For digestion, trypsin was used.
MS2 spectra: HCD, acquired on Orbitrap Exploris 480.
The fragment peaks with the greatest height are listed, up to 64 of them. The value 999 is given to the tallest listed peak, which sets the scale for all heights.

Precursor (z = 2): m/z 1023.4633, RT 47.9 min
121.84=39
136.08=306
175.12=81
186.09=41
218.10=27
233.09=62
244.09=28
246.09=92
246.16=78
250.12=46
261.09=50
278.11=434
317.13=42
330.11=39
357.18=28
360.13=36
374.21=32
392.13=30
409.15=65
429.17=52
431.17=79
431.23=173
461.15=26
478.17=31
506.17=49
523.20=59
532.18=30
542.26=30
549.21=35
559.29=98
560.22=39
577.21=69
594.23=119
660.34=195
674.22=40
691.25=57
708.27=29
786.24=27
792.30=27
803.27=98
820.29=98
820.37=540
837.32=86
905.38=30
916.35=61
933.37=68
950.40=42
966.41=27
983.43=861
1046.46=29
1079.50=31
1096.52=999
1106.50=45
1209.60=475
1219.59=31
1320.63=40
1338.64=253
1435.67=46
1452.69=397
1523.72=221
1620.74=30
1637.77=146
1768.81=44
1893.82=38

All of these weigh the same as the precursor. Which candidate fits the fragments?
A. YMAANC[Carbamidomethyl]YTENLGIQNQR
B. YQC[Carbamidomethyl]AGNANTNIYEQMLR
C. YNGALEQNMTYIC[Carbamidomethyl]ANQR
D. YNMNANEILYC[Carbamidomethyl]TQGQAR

D fits best.

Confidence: 0.99
Peak labels:
136.08: immonium Y
175.12: y1
186.09: NA internal
218.10: NM-CO internal
244.09: NE internal
246.09: NM internal
246.16: y2
250.12: a2
261.09: b2-NH3
278.11: b2
317.13: MNA internal
357.18: NEI internal
360.13: NMN internal
374.21: y3
392.13: b3-NH3
409.15: b3
429.17: NANE internal
431.17: NMNA internal
431.23: y4
506.17: b4-NH3
523.20: b4
559.29: y5
577.21: b5-NH3
594.23: b5
660.34: y6
691.25: b6-NH3
708.27: b6
820.29: b7-NH3
820.37: y7
837.32: b7
933.37: b8-NH3
950.40: b8
966.41: y8-NH3
983.43: y8
1046.46: b9-NH3
1079.50: y9-NH3
1096.52: y9
1209.60: y10
1320.63: y11-H2O
1338.64: y11
1435.67: y12-NH3
1452.69: y12
1523.72: y13
1620.74: y14-NH3
1637.77: y14
1768.81: y15